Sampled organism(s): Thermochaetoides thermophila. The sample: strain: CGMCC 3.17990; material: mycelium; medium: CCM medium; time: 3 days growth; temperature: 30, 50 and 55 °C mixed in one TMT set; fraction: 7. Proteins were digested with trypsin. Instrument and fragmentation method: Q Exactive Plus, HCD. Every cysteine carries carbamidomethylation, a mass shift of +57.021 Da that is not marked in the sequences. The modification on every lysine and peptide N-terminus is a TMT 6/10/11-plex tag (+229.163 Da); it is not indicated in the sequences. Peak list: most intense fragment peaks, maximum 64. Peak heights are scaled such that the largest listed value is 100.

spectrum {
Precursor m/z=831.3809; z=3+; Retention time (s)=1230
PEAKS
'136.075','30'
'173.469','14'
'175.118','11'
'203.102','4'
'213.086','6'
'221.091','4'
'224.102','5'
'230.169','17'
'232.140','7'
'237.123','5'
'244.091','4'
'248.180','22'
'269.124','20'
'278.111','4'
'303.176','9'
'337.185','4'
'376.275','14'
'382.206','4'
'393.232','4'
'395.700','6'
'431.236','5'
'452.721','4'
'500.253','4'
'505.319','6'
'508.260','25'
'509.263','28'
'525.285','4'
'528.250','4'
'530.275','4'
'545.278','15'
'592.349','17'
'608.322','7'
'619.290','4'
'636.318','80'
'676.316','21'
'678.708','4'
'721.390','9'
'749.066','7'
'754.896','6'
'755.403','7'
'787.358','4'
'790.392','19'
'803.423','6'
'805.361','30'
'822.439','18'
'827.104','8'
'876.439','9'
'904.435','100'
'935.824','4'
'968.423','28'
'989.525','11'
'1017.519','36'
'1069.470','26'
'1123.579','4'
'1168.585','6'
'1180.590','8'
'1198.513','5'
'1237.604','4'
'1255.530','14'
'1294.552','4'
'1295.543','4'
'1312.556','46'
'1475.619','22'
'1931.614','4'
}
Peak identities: 175.118 is y1, 232.140 is y2, 303.176 is y3, 431.236 is y4, 545.278 is y5, 676.316 is y6, 805.361 is y7, 968.423 is y8, 1069.470 is y9, 1198.513 is y10, 1255.530 is y11, 1312.556 is y12, 1475.619 is y13, 393.232 is b1, 508.260 is b2, 636.318 is b3, 790.392 is b5, 904.435 is b6, 1017.519 is b7, 1180.590 is b8, 1237.604 is b9, 528.250 is y5-NH3, 1294.552 is y12-H2O, 619.290 is b3-NH3, 608.322 is a3, 876.439 is a6, 989.525 is a7, 221.091 is YG internal, 244.091 is DQ internal, 269.124 is PGN internal, 278.111 is YGG internal, 382.206 is PGNI internal, 136.075 is imm Y, 230.169 is whole tag
First choice: YDQPGNIYGGETYEMNQAGR
Probability: 99%
Mods: only the fixed ones
Calculated mass: 2491.1277 Da
Mass error: -2.7 ppm
Explained intensity: 73%
Species: Chaetomium thermophilum
Measured neutral mass: 2491.121 Da
Residues the ladder does not order: P4-G5